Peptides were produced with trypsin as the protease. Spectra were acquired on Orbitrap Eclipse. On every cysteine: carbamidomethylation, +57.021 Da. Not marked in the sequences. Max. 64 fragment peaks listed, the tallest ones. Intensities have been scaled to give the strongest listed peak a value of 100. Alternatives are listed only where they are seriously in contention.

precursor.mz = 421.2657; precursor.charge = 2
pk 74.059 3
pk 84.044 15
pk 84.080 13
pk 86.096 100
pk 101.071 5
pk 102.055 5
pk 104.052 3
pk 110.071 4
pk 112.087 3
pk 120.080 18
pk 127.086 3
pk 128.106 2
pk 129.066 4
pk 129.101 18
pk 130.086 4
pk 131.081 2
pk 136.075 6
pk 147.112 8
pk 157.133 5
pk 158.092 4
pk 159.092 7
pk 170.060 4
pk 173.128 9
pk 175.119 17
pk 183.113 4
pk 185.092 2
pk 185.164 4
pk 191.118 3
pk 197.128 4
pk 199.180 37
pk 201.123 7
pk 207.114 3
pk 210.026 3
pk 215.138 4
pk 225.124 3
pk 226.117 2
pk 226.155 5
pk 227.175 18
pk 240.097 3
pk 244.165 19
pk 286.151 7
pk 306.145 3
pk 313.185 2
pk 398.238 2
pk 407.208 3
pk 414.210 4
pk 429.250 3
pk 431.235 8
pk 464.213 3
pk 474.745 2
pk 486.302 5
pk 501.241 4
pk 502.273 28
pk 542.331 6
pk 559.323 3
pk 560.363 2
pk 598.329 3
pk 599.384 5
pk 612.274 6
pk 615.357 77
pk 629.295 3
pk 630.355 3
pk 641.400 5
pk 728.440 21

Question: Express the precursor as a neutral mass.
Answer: The neutral mass is 840.517 Da, from (m/z − 1.00728) × 2.

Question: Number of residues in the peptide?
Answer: 7 amino acid residues.

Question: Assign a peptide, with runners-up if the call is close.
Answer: ILLAQQR
Posterior probability: 0.99

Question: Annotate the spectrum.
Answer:
  175.119 y1
  431.235 y3
  502.273 y4
  615.357 y5
  728.440 y6
  227.175 b2
  158.092 y1-NH3
  286.151 y2-NH3
  414.210 y3-NH3
  598.329 y5-NH3
  199.180 a2
  313.185 int(LAQ)
  84.044 Imm-Q-NH3
  86.096 Imm-L/I
  101.071 Imm-Q
  112.087 Imm-R-NH3

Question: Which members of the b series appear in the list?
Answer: b2.

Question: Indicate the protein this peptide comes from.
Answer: CLU central domain-containing protein (TGME49_298010, S8FEI7), residues 586 to 592.

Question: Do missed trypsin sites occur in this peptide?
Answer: The peptide contains none.